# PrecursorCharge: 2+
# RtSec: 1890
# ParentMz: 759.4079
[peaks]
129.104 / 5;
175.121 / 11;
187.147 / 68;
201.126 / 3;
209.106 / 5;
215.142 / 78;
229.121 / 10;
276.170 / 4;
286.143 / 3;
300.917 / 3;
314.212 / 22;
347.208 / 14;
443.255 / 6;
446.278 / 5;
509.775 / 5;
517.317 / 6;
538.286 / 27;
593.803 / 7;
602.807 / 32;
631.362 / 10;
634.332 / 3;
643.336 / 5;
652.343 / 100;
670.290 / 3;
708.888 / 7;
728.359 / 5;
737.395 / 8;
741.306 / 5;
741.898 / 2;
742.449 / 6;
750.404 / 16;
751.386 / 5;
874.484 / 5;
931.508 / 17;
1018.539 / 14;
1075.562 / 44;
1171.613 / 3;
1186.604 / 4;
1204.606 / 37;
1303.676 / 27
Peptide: TIVEGSGDKNAVATR
Match confidence: confident, 99%
Lower-ranked matches: none in contention
Mods: none; Calculated monoisotopic mass: 1516.7845 Da; Precursor mass error: +11.0 ppm; Intensity explained: 92%; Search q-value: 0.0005; Precursor neutral mass: 1516.801 Da; Residues whose order the peaks leave open: D8-K9
Fragment matches: 652.343 = y13++; 215.142 = b2+; 187.147 = a2+; 1075.562 = y11+; 1204.606 = y12+; 602.807 = y12++; 538.286 = y11++; 1303.676 = y13+; 314.212 = b3+; 931.508 = y9+; 750.404 = precursor-H2O++; 1018.539 = y10+; 347.208 = y3+; 175.121 = y1+; 631.362 = y6+; 229.121 = internal VE; 593.803 = y12-H2O++; 708.888 = y14++; 517.317 = y5+; 443.255 = b4+; 643.336 = y13-H2O++; 874.484 = y8+; 446.278 = y4+; 509.775 = y10++; 276.170 = y2+; 1186.604 = y12-H2O+; 286.143 = internal VEG; 201.126 = internal VE-CO; 1171.613 = b12+

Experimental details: The proteins had been digested by trypsin. Fragmentation by HCD; spectra measured on Q Exactive HF-X.